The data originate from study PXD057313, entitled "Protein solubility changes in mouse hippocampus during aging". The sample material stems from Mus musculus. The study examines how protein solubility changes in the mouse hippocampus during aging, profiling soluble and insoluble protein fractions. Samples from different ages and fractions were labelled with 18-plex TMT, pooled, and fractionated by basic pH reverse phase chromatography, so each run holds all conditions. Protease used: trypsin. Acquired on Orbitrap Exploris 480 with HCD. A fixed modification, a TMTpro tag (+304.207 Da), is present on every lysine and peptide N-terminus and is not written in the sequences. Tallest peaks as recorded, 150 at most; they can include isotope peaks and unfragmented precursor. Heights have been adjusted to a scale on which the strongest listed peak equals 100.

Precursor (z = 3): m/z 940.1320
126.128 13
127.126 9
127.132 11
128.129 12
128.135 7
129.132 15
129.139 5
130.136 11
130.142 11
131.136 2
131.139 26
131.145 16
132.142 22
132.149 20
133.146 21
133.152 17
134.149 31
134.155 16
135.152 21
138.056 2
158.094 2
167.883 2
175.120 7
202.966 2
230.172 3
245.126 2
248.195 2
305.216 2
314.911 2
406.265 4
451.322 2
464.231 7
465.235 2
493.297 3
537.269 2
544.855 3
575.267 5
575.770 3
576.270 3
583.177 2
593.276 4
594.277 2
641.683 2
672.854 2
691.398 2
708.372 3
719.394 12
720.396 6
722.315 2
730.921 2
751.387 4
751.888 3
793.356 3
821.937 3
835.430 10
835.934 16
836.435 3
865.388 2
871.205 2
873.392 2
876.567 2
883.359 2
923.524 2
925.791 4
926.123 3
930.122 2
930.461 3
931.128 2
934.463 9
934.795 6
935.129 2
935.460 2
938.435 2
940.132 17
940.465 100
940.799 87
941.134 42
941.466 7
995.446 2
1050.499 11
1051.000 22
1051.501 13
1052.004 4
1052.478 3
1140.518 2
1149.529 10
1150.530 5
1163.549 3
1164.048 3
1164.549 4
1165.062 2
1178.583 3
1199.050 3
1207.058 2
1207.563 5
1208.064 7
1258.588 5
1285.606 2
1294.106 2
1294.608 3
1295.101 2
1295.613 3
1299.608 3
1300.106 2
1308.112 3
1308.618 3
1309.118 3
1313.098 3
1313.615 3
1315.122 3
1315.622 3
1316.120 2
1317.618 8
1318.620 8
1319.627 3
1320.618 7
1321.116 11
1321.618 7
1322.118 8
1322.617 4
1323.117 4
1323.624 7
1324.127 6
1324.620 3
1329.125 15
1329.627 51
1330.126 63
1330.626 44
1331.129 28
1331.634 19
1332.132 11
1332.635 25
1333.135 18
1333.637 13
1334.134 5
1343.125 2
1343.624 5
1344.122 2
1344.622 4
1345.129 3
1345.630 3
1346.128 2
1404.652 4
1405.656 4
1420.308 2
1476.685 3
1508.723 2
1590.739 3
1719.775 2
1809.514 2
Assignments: {"175.120": "y1 +R", "464.231": "y4 +AMS", "593.276": "y5 +E", "722.315": "y6 +E", "793.356": "y7 +A", "995.446": "y9 +TT", "1052.478": "y10 +G", "1149.529": "y11 +P", "575.267": "y11^2", "1317.618": "y13 +PA", "1404.652": "y14 +S", "1050.499": "y20^2", "1163.549": "y22^2 +PE", "1207.058": "y23^2 +S", "406.265": "b1 +T", "493.297": "b2 +S", "719.394": "b4 +PE", "751.387": "b11^2", "835.430": "b13^2 +PA", "158.094": "y1-NH3", "245.126": "y2-NH3", "1299.608": "y13-H2O", "691.398": "a4", "934.463": "precursor-NH3^3", "940.132": "precursor^3", "305.216": "cleaved tag", "126.128": "tag reporter", "127.126": "tag reporter", "127.132": "tag reporter", "128.129": "tag reporter", "128.135": "tag reporter", "129.132": "tag reporter", "129.139": "tag reporter", "130.136": "tag reporter", "130.142": "tag reporter", "131.136": "tag reporter", "131.139": "tag reporter", "131.145": "tag reporter", "132.142": "tag reporter", "132.149": "tag reporter", "133.146": "tag reporter", "133.152": "tag reporter", "134.149": "tag reporter", "134.155": "tag reporter", "135.152": "tag reporter", "465.235": "y4 iso1", "575.770": "y11^2 iso1", "576.270": "y11^2 iso2", "594.277": "y5 iso1", "720.396": "b4 iso1", "751.888": "b11^2 iso1", "835.934": "b13^2 iso1", "836.435": "b13^2 iso2", "934.795": "precursor-NH3^3 iso1", "935.129": "precursor-NH3^3 iso2", "935.460": "precursor-NH3^3 iso3", "1051.000": "y20^2 iso1", "1051.501": "y20^2 iso2", "1052.004": "y20^2 iso3", "1150.530": "y11 iso1", "1164.048": "y22^2 iso1", "1164.549": "y22^2 iso2", "1207.563": "y23^2 iso1", "1208.064": "y23^2 iso2", "1318.620": "y13 iso1", "1319.627": "y13 iso2", "1405.656": "y14 iso1"}
Assignment: TSPEPQRENASPAPGTTAEEAMSR (0.99)
Mass error: +7.7 ppm; Explained intensity: 43%; Backbone bonds with an ion: 13 of 23; Protein: Large proline-rich protein BAG6 (Bag6, Q9Z1R2); Neutral mass: 2817.374 Da; Residues whose order the peaks leave open: P3-E4, P5-A10, P12-A13, A21-S23